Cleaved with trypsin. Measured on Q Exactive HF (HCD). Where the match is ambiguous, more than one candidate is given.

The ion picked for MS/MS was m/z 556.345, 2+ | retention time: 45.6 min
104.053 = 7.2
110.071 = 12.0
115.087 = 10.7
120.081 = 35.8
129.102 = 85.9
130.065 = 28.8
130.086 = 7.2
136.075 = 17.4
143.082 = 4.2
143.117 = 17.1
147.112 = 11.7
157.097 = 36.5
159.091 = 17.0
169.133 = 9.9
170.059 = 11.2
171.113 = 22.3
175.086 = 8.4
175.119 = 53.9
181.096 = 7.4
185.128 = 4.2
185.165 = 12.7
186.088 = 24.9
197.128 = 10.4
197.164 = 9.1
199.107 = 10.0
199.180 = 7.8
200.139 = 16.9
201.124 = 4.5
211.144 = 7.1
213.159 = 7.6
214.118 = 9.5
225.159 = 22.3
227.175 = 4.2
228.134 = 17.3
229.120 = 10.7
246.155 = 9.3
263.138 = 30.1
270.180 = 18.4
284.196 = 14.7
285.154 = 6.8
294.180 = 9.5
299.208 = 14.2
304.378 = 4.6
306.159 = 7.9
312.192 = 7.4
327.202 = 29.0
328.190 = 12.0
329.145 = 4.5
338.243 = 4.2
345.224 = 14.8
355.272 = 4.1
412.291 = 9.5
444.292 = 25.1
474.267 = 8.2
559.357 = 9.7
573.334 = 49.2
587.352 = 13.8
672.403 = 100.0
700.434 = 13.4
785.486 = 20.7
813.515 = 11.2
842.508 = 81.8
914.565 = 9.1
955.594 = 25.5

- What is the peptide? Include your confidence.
  GVLGIVEVVAR (confidence 99%)

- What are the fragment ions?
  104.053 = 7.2 [unassigned]
110.071 = 12.0 [unassigned]
115.087 = 10.7 [unassigned]
120.081 = 35.8 [unassigned]
129.102 = 85.9 [a2]
130.065 = 28.8 [unassigned]
130.086 = 7.2 [unassigned]
136.075 = 17.4 [unassigned]
143.082 = 4.2 [unassigned]
143.117 = 17.1 [int LG-CO]
147.112 = 11.7 [unassigned]
157.097 = 36.5 [b2]
159.091 = 17.0 [unassigned]
169.133 = 9.9 [unassigned]
170.059 = 11.2 [unassigned]
171.113 = 22.3 [int LG]
175.086 = 8.4 [unassigned]
175.119 = 53.9 [y1]
181.096 = 7.4 [unassigned]
185.128 = 4.2 [unassigned]
185.165 = 12.7 [int VL-CO]
186.088 = 24.9 [unassigned]
197.128 = 10.4 [unassigned]
197.164 = 9.1 [unassigned]
199.107 = 10.0 [unassigned]
199.180 = 7.8 [unassigned]
200.139 = 16.9 [unassigned]
201.124 = 4.5 [int VE-CO]
211.144 = 7.1 [unassigned]
213.159 = 7.6 [int VL]
214.118 = 9.5 [unassigned]
225.159 = 22.3 [unassigned]
227.175 = 4.2 [unassigned]
228.134 = 17.3 [unassigned]
229.120 = 10.7 [int VE]
246.155 = 9.3 [y2]
263.138 = 30.1 [unassigned]
270.180 = 18.4 [b3]
284.196 = 14.7 [int LGI]
285.154 = 6.8 [unassigned]
294.180 = 9.5 [unassigned]
299.208 = 14.2 [a4]
304.378 = 4.6 [unassigned]
306.159 = 7.9 [unassigned]
312.192 = 7.4 [unassigned]
327.202 = 29.0 [b4]
328.190 = 12.0 [y6-NH3^2]
329.145 = 4.5 [unassigned]
338.243 = 4.2 [unassigned]
345.224 = 14.8 [y3]
355.272 = 4.1 [unassigned]
412.291 = 9.5 [unassigned]
444.292 = 25.1 [y4]
474.267 = 8.2 [unassigned]
559.357 = 9.7 [unassigned]
573.334 = 49.2 [y5]
587.352 = 13.8 [unassigned]
672.403 = 100.0 [y6]
700.434 = 13.4 [unassigned]
785.486 = 20.7 [y7]
813.515 = 11.2 [unassigned]
842.508 = 81.8 [y8]
914.565 = 9.1 [unassigned]
955.594 = 25.5 [y9]

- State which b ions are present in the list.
  b2, b3 and b4.

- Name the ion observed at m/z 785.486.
  For m/z 785.486, the assignment is y7: the last 7 residues (IVEVVAR), charge 1+.

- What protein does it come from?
  RRM domain-containing protein (PCOR1329_LOCUS20317, A0ABN9RFN8, Prorocentrum cordatum), residues 145 to 155.

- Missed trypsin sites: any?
  Zero.